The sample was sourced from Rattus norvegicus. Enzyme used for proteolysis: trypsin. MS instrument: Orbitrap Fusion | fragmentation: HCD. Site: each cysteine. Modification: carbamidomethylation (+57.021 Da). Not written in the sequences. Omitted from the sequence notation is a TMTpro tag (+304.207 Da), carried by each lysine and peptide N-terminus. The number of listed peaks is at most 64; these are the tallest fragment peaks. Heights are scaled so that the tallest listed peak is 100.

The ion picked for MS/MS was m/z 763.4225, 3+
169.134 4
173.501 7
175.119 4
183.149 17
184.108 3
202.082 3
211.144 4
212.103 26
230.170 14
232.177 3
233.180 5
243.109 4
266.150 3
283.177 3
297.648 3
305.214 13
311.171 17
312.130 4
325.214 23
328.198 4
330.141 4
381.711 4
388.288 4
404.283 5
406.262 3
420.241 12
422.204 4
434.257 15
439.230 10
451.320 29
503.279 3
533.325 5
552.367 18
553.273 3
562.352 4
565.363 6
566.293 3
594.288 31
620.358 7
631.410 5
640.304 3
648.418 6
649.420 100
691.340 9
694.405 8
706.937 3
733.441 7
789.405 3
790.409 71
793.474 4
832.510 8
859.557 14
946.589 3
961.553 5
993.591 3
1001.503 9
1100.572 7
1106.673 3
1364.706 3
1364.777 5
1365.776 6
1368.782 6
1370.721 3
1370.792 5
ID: ECPVPNVQNSPIPTK (secure)
Mods: only the fixed ones
Molecular formula: C88[13C]14H168N22[15N]4O30S
Calculated mass: 2287.2491 Da
Precursor error: -1.5 ppm
Matched intensity: 71%
Cleavages seen: 11 of 14
Measured neutral mass: 2287.246 Da
Order not fixed by the main ion series: P5-N6, Q8-N9, P11-I12
Marked peaks: internal PI-CO 183.149, internal PN-CO 184.108, internal NS 202.082, internal PI 211.144, internal PN 212.103, internal QN 243.109, cleaved tag 305.214, internal VPN 311.171, internal QNS-H2O 312.130, y3²⁺ 325.214, internal QNS 330.141, a1 406.262, b1 434.257, internal PNVQ 439.230, y1 451.320, y2 552.367, internal PNVQN 553.273, a2 566.293, b2 594.288, y3-H2O 631.410, internal PNVQNS 640.304, y3 649.420, b3 691.340, b4 790.409, y5 859.557, y6 946.589, b6 1001.503, b7 1100.572